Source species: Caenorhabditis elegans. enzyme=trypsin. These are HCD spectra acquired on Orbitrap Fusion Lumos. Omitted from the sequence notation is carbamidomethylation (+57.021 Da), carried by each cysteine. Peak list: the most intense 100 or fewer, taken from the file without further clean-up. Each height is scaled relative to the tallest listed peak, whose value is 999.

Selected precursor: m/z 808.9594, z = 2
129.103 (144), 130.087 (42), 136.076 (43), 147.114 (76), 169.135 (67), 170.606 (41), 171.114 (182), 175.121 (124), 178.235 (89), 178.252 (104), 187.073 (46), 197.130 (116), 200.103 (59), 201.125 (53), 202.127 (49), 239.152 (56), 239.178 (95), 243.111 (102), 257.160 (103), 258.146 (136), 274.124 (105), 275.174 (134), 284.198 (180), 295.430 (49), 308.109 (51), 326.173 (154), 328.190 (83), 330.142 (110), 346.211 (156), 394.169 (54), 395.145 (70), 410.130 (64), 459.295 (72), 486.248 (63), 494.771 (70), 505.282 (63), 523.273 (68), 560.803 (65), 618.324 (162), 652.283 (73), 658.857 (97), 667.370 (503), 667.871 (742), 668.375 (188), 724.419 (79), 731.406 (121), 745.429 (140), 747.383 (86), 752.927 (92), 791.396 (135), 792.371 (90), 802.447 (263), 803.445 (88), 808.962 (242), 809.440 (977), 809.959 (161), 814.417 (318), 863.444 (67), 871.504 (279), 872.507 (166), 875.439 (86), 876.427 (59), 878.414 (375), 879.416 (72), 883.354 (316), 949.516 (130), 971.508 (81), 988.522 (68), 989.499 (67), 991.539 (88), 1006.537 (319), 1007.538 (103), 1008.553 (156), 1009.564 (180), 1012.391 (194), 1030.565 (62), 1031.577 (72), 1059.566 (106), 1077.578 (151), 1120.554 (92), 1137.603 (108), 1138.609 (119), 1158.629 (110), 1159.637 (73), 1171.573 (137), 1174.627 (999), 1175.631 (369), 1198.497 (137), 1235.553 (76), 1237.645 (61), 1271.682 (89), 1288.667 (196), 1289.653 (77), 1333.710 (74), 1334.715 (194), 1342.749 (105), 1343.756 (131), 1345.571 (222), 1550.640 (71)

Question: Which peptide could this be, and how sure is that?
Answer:
* IGLPVEHGVQQLAQK: 99%

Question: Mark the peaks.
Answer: 147.114 y(1), 275.174 y(2), 346.211 y(3), 459.295 y(4), 871.504 y(8), 1008.553 y(9), 1137.603 y(10), 1333.710 y(12), 667.370 y(12)++, 171.114 b(2), 284.198 b(3), 1030.565 b(10), 1158.629 b(11), 1342.749 b(13), 129.103 y(1)-H2O, 130.087 y(1)-NH3, 257.160 y(2)-H2O, 258.146 y(2)-NH3, 991.539 y(9)-NH3, 560.803 y(10)-NH3++, 658.857 y(12)-NH3++, 808.962 parent++, 326.173 internal PVE, 667.871 y(12)++ 13C, 668.375 y(12)++ 13C2, 872.507 y(8) 13C, 1009.564 y(9) 13C, 1031.577 b(10) 13C, 1138.609 y(10) 13C, 1159.637 b(11) 13C, 1343.756 b(13) 13C